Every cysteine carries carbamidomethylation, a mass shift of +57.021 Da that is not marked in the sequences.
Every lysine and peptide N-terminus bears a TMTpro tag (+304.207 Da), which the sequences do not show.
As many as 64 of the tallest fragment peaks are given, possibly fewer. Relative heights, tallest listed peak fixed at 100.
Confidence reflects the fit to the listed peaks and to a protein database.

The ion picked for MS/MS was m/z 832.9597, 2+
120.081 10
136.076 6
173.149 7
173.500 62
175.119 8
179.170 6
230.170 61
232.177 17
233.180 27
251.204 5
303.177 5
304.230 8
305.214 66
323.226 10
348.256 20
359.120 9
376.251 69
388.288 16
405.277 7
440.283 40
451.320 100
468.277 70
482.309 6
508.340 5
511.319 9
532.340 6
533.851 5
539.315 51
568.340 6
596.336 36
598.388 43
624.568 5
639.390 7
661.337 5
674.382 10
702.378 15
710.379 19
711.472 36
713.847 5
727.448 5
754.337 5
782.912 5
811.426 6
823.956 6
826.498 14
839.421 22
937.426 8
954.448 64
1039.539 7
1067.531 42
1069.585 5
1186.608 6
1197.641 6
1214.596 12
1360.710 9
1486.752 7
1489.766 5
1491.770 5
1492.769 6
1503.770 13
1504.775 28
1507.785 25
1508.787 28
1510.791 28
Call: YQNEDLFK
ID confidence: confident
Competing matches: none close
Mods: only the fixed ones
Elemental formula: C64[13C]14H119N13[15N]4O22
Theoretical neutral mass: 1663.9067 Da
Mass error: -1.1 ppm
Explained intensity: 51%
Bonds covered: 7 of 7
Protein match: FAST kinase domain-containing protein 2, mitochondrial (Fastkd2, Q5M7V7)
Residues: 370-377
Order not fixed by the main ion series: none
Fragment matches:
120.081 10 imm. F
136.076 6 imm. Y
173.149 7 ?
173.500 62 ?
175.119 8 ?
179.170 6 ?
230.170 61 ?
232.177 17 ?
233.180 27 ?
251.204 5 ?
303.177 5 ?
304.230 8 ?
305.214 66 whole tag
323.226 10 ?
348.256 20 ?
359.120 9 int. NED
376.251 69 ?
388.288 16 ?
405.277 7 ?
440.283 40 a1
451.320 100 y1
468.277 70 b1
482.309 6 ?
508.340 5 ?
511.319 9 ?
532.340 6 ?
533.851 5 ?
539.315 51 ?
568.340 6 a2
596.336 36 b2
598.388 43 y2
624.568 5 ?
639.390 7 ?
661.337 5 ?
674.382 10 ?
702.378 15 ?
710.379 19 b3
711.472 36 y3
713.847 5 ?
727.448 5 ?
754.337 5 ?
782.912 5 ?
811.426 6 a4
823.956 6 prec-18^2+
826.498 14 y4
839.421 22 b4
937.426 8 b5-17
954.448 64 b5
1039.539 7 a6
1067.531 42 b6
1069.585 5 y6
1186.608 6 a7
1197.641 6 y7
1214.596 12 b7
1360.710 9 ?
1486.752 7 ?
1489.766 5 ?
1491.770 5 ?
1492.769 6 ?
1503.770 13 ?
1504.775 28 ?
1507.785 25 ?
1508.787 28 ?
1510.791 28 ?

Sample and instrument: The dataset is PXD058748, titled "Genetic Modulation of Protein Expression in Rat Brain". The material is from Rattus norvegicus. Recorded for this sample: material: whole brain. The peptides come from proteins digested with trypsin. Fragmentation by HCD; spectra measured on Orbitrap Fusion.